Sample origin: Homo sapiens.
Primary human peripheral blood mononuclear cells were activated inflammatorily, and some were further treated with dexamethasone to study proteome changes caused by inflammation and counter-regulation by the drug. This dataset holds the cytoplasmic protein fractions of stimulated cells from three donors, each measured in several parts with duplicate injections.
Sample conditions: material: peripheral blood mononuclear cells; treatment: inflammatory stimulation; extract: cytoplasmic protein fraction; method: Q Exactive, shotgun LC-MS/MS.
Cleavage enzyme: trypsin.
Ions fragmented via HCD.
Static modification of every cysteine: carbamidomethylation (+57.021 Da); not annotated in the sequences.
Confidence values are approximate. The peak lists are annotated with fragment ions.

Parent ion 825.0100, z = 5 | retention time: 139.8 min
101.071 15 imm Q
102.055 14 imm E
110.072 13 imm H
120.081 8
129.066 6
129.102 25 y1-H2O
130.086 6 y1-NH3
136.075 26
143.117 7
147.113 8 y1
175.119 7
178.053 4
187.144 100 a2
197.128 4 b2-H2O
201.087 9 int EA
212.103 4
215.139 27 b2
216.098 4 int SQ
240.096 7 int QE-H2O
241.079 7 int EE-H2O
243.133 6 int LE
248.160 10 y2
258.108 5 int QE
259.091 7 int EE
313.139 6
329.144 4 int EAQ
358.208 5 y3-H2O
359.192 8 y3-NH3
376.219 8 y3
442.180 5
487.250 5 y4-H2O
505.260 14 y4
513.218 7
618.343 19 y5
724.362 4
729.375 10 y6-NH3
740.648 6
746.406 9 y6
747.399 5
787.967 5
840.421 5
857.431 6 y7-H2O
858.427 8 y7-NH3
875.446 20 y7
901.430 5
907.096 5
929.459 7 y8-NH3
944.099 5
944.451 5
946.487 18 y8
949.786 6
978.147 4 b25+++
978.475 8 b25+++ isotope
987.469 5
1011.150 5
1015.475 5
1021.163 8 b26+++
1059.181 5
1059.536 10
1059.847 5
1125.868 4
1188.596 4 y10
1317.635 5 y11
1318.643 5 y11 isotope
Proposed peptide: TLEEEAKTHEAQIQEMRQKHSQAVEELAEQLEQTK selected as M+1 [0.65]; TLEEEAKTHEAQIQ(+0.98)EMRQKHSQAVEELAEQLEQTK [0.05]; TLEEEAKTHEAQ(+0.98)IQEMRQKHSQAVEELAEQLEQTK [0.05]; TLEEEAKTHEAQIQEMRQKHSQ(+0.98)AVEELAEQLEQTK [0.05]; something else [0.20]